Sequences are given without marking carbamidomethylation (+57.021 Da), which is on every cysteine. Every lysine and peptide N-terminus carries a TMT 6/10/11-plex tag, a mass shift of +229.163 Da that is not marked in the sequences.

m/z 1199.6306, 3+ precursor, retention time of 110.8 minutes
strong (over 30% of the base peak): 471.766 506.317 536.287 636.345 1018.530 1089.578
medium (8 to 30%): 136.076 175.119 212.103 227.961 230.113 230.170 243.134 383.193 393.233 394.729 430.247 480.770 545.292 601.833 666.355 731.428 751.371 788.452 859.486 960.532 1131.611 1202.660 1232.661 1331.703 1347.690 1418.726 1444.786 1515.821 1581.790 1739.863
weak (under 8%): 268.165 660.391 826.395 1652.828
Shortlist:
- YLPGAGATEIELATQLSAYADTLPGLDQYAVR 99%
Error: +2.4 ppm | Intensity explained: 73% | Cleavages seen: 23 of 31 | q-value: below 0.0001
Ions assigned:
136.08,imm Y
175.12,y1
212.10,internal TQ-H2O
230.11,internal TQ
230.17,tag ion
243.13,internal EI
268.17,internal LPG
383.19,internal PGLD
393.23,b1
506.32,b2
636.35,y5
660.39,b4
731.43,b5
751.37,y6
788.45,b6
859.49,b7
960.53,b8
1018.53,y9
1089.58,b9
1131.61,y10
1202.66,b10
1232.66,y11
1331.70,b11
1347.69,y12
1418.73,y13
1444.79,b12
1515.82,b13
1581.79,y14
1652.83,y15
1739.86,y16

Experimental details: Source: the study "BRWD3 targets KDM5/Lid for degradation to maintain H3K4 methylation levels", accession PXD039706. Sample origin: Drosophila melanogaster. The study asks how the Cul4-DDB1 substrate receptor BRWD3 controls H3K4 methylation in Drosophila. Anti-HA immunoprecipitates from embryos expressing BRWD3-HA and from Oregon-R control embryos (three biological replicates each) were TMT-labelled, pooled and analysed together to find BRWD3 interactors. Proteins were proteolysed with trypsin. Precursors were fragmented using HCD; instrument: Orbitrap Fusion.